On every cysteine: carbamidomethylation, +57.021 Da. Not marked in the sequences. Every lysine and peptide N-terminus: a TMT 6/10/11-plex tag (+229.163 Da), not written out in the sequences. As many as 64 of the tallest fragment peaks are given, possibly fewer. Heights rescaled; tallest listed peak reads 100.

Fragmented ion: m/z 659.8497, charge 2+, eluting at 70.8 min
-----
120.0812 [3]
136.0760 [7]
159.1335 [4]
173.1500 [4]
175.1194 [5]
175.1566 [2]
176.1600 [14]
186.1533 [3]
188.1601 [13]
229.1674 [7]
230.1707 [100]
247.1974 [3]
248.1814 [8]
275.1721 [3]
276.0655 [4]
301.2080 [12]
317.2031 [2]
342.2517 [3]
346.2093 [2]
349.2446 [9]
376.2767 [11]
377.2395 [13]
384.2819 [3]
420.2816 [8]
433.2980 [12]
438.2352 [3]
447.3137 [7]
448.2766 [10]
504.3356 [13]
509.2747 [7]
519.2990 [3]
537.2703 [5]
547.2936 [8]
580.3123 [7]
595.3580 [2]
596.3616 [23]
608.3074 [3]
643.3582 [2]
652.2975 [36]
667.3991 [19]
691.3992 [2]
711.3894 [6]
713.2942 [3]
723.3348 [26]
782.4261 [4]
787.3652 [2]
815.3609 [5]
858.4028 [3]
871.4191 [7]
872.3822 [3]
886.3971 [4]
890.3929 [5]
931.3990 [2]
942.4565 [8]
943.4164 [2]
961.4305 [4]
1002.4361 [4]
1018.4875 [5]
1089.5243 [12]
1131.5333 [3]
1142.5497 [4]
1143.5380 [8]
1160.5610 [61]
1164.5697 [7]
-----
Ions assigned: 447.3137 = y2+, 504.3356 = y3+, 667.3991 = y4+, 782.4261 = y5+, 942.4565 = y6+, 377.2395 = b1+, 537.2703 = b2+, 652.2975 = b3+, 815.3609 = b4+, 872.3822 = b5+, 349.2446 = a1+, 509.2747 = a2+, 787.3652 = a4+, 120.0812 = F immonium, 136.0760 = Y immonium, 230.1707 = tag ion
Shortlist: {"FCDYGKA": "high"}
Monoisotopic mass: 1317.6793 Da
Precursor error: +4.2 ppm
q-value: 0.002
Taxon: Mus musculus
Specificity: one end was not made by the enzyme
Order not shown by the fragments: K6-A7

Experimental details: The material is from Mus musculus. The enzyme used for digestion was trypsin. The instrument in this experiment was Orbitrap Fusion Lumos.